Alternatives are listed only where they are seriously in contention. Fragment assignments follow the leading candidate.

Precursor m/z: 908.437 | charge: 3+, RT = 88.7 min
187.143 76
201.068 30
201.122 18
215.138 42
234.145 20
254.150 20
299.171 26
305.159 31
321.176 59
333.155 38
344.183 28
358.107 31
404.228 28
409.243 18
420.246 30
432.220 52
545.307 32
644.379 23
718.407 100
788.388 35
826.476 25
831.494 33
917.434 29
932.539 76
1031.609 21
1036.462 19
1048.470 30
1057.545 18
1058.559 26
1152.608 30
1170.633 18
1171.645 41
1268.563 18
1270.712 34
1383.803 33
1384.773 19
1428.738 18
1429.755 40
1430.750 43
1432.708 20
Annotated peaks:
187.143  a2
215.138  b2
234.145  y2
299.171  internal LGQ
321.176  y3
344.183  b3
420.246  y4
718.407  y7
831.494  y8
932.539  y9
1031.609  y10
Best hit: TIELSDDDFLGEC(nem)EVTLGQIVSSK 90%
Modifications: N-ethylmaleimide on C13
Formula: C117H187N27O45S
Calculated mass: 2722.2895 Da
Explained intensity: 39%
Bonds covered: 9 of 23
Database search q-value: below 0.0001
Observed mass: 2722.289 Da
Order not shown by the fragments: T1-I2, L4-E14, G18-I20, S23-K24

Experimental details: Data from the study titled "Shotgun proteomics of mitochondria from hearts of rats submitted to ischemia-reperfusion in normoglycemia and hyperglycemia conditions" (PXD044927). This one is from Rattus norvegicus. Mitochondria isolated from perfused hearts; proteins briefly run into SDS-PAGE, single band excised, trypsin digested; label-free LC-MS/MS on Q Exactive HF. Sample details: material: cardiac mitochondria; treatment: ex vivo ischemia-reperfusion; medium: hyperglycemic Krebs-Henseleit buffer. Proteolytic enzyme: trypsin. MS used: Q Exactive HF.